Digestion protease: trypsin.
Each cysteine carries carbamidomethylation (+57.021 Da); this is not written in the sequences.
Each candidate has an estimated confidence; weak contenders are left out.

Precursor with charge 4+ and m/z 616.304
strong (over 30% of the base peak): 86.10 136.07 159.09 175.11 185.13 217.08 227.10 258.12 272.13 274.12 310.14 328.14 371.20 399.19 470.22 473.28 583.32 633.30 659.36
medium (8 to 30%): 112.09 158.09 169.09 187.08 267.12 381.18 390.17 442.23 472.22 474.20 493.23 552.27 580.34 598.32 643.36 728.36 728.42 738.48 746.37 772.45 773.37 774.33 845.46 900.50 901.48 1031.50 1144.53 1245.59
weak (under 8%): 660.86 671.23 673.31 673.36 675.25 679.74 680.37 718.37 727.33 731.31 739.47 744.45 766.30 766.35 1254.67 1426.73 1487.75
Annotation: [(175.11, "y1+ +R"), (473.28, "y4+ +ALN"), (659.36, "y5+ +W"), (772.45, "y6+ +I"), (900.50, "y7+ +Q"), (1245.59, "y10+ +TDE"), (390.17, "b3+ +YPE"), (633.30, "b6+ +TAA"), (746.37, "b7+ +L"), (845.46, "b8+ +V"), (1031.50, "b10+ +AD"), (272.13, "y2-NH3+"), (442.23, "y7-NH3++"), (728.36, "b7-H2O+"), (718.37, "a7+"), (399.19, "PETA internal"), (470.22, "PETAA internal"), (472.22, "VADW internal"), (474.20, "ADWT internal"), (583.32, "PETAAL internal"), (86.10, "imm(L/I)"), (112.09, "imm(R-NH3)"), (159.09, "imm(W)")]
What it could be:
1. YPETAALVADWTDEQIWALNR | very high, 99%
Modified residues: none
Measured neutral mass: 2461.187 Da